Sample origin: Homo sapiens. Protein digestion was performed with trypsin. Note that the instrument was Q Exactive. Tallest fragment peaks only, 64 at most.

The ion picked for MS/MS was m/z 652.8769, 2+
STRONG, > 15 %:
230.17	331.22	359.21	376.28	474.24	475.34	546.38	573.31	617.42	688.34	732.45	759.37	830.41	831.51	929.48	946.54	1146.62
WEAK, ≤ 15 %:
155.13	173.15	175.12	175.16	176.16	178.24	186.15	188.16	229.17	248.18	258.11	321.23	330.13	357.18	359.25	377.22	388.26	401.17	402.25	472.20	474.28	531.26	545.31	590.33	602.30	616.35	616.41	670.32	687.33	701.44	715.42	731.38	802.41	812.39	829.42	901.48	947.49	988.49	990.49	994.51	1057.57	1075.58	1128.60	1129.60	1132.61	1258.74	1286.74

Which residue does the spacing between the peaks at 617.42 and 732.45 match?
The distance between the peaks is 115.03, which fits the residue mass of aspartate (D), 115.03.

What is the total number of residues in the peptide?
8 residues long.

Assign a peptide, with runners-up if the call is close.
#1 [TMT6plex]-EDVDAAVK[TMT6plex] (confidence 99%)

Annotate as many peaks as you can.
688.34	b4
474.24	b2
230.17	intact tag
617.42	y4
830.41	b6
376.28	y1
759.37	b5
929.48	b7
475.34	y2
359.21	b1
732.45	y5
831.51	y6
546.38	y3
331.22	a1
946.54	y7
573.31	b3
802.41	a6
901.48	a7
731.38	a5
545.31	a3
258.11	DAA internal
401.17	DVDA internal
670.32	b4-H2O
330.13	DVD internal
715.42	y5-NH3
357.18	VDAA internal
359.25	y1-NH3
812.39	b6-H2O